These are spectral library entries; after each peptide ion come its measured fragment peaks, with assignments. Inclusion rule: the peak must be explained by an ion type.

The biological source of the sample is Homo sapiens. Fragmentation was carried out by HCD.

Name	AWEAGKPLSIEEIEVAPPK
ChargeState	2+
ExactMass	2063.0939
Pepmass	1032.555
# mass/charge  int  Annotation
129.102  0.25  y1-H2O
147.113  0.04  y1
159.092  0.06  W immonium
186.124  0.15  int. GK
230.129  0.13  a2
244.165  0.28  y2
257.161  0.09  int. AGK
258.124  0.40  b2
316.129  0.05  int. WE
323.208  0.04  y3-H2O
341.218  1.00  y3
386.204  0.04  int. EAGK
387.166  0.28  b3
412.255  0.13  y4
458.202  0.08  b4
487.230  0.04  a5
515.224  0.05  b5
540.302  0.06  int. PLSIE
669.346  0.11  int. PLSIEE
740.375  0.04  b7
853.462  0.04  b8
1053.573  0.04  b10
1211.657  0.04  y11
1311.658  0.06  b12
1421.787  0.22  y13
1553.781  0.04  b14
1723.879  0.04  b16
$$$$
Probability correct: 99%

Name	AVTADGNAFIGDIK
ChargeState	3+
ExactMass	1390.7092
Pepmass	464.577
# mass/charge  int  Annotation
120.081  1.00  F immonium
129.102  0.23  y1-H2O
130.086  0.13  y1-NH3
143.118  0.78  a2
145.097  0.34  int. TA-CO
147.113  0.30  y1
171.113  0.25  b2
173.092  0.15  int. TA
201.124  0.05  int. VT
233.164  0.09  int. FI-CO
244.166  0.06  a3
260.197  0.54  y2
261.159  0.05  int. FI
272.160  0.06  b3
286.139  0.20  int. IGD
287.099  0.05  int. DGN
288.118  0.06  int. TAD
358.135  0.06  int. ADGN
375.224  0.05  y3
432.245  0.49  y4
433.208  0.09  int. FIGD
545.329  0.58  y5
629.287  0.06  b7
682.315  0.05  b8-H2O
692.397  0.28  y6
700.326  0.09  b8
763.435  0.12  y7
934.497  0.06  y9
1032.501  0.05  y10-NH3
1049.525  0.12  y10
$$$$
Probability correct: 99%

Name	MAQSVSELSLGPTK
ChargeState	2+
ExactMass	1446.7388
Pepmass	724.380
# mass/charge  int  Annotation
129.102  1.00  y1-H2O
147.113  0.14  y1
175.090  0.13  a2
203.084  0.07  b2
331.142  0.06  b3
345.214  0.11  y3
400.162  0.11  b4-H2O
402.233  0.31  y4
418.173  0.07  b4
515.318  0.12  y5
602.348  0.17  y6
614.330  0.24  y12-H2O++
715.434  0.12  y7
844.472  0.11  y8
931.510  0.75  y9
1030.577  0.21  y10
1117.614  0.34  y11
$$$$
Probability correct: 90%